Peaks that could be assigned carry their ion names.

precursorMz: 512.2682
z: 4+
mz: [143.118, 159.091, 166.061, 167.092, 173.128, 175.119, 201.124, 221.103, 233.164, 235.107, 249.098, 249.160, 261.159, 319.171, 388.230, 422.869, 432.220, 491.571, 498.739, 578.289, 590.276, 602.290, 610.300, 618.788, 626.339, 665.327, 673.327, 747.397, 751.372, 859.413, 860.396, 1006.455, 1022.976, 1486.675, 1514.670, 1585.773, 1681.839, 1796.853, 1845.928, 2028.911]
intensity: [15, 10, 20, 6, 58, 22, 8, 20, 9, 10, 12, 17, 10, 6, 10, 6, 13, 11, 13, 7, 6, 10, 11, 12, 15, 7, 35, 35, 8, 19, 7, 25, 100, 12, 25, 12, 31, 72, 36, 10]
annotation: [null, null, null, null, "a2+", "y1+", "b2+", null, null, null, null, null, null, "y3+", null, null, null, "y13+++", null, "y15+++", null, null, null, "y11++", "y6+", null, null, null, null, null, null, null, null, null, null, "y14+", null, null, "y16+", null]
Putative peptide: SILFLHVTGEEH[Carbamidomethyl]GLHGSR, very weak, 15%; alternatively SILFLH[Carbamidomethyl]VTGEEHGLHGSR, very weak, 10%; alternatively SILFLHVTGEE[Carbamidomethyl]HGLHGSR, very weak, 5%; alternatively SILFLHVTGE[Carbamidomethyl]EHGLHGSR, very weak, 5%; alternatively another sequence or form, moderate, 65%
Same sequence; the site is what is uncertain.
Precursor neutral mass: 2045.044 Da

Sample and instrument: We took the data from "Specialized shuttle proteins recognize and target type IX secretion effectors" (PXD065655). Source species: Flavobacterium johnsoniae. Recorded for this sample: strain: CJ1827 (streptomycin-resistant derivative of ATCC 17061); material: cell lysate; medium: Casitone Yeast Extract (CYE); extract: anti-GFP co-immunoprecipitation after DSSO cross-linking. Digestion of the proteins employed trypsin. Tandem mass spectra were obtained on Q Exactive Plus. Fragment m/z values are singly charged equivalents where a charge could be assigned, and as recorded otherwise.